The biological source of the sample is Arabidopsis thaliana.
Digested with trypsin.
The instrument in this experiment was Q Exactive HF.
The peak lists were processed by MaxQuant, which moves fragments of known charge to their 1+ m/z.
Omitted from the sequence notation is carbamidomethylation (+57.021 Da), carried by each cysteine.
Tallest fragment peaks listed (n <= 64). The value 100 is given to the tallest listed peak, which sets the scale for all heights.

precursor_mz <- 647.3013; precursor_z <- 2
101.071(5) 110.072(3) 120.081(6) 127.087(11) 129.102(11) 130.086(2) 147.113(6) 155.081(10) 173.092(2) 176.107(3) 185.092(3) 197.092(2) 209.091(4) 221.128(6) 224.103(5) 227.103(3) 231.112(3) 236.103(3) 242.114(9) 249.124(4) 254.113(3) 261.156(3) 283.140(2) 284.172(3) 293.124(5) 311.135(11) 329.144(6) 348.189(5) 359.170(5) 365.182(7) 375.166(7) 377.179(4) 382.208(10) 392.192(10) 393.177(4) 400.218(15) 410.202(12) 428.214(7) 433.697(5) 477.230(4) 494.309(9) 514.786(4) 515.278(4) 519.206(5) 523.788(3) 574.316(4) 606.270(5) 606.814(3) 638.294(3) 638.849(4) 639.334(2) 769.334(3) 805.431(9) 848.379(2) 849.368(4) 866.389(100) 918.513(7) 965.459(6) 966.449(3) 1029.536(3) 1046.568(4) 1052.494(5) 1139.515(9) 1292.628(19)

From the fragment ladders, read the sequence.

The uncharged mass of the precursor at m/z 647.3013 (2+) is 1292.588 Da.

Beginning at water plus a proton (19.018), read the y ions from the C-terminus:
y1 147.113: +128.095 = K
y2 261.156: +114.043 = N
y3 348.189: +87.033 = S
y4 477.230: +129.041 = E
y5 606.270: +129.040 = E
y6 769.334: +163.064 = Y
y7 866.389: +97.055 = P
y8 965.459: +99.070 = V
y9 1052.494: +87.035 = S
y10 1139.515: +87.021 = S
Taking the last y ion from MH+ leaves 154.08 = possibly G + P (order not shown)

Here is the b series, read from the N-terminus and starting from a proton (1.007):
b2 155.081: +154.074 = possibly G + P (order not shown)
b3 242.114: +87.033 = S
b4 329.144: +87.030 = S
b5 428.214: +99.070 = V

Sequence with mass gaps: <154.074>SSVPYEESNK.

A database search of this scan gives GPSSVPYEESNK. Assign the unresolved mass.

154.074 Da is GP, whose residues add up to 154.074.
The whole peptide comes to 1292.588 Da, against 1292.588 measured.

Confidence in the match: 0.99
Ion assignments: 866.39 = y7, 400.22 = a5, 410.20 = b5-H2O, 127.09 = a2, 129.10 = y1-H2O, 311.14 = b4-H2O, 155.08 = b2, 1139.52 = y10, 242.11 = b3, 428.21 = b5, 329.14 = b4, 965.46 = y8, 147.11 = y1, 1052.49 = y9, 433.70 = y7(2+), 224.10 = b3-H2O, 606.27 = y5, 519.21 = internal PYEE, 348.19 = y3, 477.23 = y4, 849.37 = y7-NH3, 638.29 = p-H2O(2+), 261.16 = y2, 185.09 = internal PS, 769.33 = y6, 848.38 = y7-H2O, 130.09 = y1-NH3